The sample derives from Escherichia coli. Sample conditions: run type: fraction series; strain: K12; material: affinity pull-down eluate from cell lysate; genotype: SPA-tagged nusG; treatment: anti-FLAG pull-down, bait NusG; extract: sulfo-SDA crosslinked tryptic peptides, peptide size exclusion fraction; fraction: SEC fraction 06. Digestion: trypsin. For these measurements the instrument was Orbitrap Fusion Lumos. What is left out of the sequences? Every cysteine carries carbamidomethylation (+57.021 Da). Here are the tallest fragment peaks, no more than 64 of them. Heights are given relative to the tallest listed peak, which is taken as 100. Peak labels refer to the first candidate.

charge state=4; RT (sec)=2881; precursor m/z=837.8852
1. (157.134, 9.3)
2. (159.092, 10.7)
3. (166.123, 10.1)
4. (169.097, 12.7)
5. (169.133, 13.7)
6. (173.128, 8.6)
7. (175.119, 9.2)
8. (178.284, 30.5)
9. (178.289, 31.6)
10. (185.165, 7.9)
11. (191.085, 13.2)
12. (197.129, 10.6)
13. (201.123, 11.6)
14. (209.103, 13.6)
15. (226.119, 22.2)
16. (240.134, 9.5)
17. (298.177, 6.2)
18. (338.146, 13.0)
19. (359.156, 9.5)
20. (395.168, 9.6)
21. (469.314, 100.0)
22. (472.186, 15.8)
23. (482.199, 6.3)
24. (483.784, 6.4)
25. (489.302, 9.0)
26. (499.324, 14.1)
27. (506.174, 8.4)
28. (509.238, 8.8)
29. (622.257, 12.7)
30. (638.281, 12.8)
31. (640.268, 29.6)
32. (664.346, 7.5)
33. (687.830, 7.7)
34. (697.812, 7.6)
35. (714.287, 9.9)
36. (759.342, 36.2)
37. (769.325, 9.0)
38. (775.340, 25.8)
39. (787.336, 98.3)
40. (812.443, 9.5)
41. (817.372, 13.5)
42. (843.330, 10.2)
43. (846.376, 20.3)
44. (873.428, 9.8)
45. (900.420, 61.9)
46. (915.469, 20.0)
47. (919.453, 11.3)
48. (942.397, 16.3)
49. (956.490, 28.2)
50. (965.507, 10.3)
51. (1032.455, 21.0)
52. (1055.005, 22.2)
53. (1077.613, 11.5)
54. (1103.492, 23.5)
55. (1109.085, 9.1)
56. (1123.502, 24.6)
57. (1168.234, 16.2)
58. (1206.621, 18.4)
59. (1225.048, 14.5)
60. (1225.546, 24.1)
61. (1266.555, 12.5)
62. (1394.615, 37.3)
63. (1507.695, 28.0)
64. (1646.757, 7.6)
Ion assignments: 509.238 y5, 638.281 y6, 775.340 y7, 846.376 y8, 1032.455 y9, 1103.492 y10, 1266.555 y11, 1394.615 y13, 697.812 y13^2, 1507.695 y14, 1225.048 y24^2, 209.103 b2, 338.146 b3, 395.168 b4, 482.199 b5, 640.268 b7, 787.336 b8, 900.420 b9, 1123.502 b23^2, 622.257 b7-18, 769.325 b8-18, 759.342 a8, 169.097 internal-PA, 226.119 internal-PAG, 472.186 internal-PAGMD, 159.092 imm W, 1225.546 y24^2+i
Best match: AHEGSTGFIPAGMDGNAEVIGAYAWAHEMSSGK, probability 0.99
PTMs: none | Monoisotopic mass: 3347.4976 Da | Mass error: +4.2 ppm | Matched intensity: 52% | Backbone bonds with an ion: 16 of 32 | Species: Escherichia coli | Neutral mass: 3347.512 Da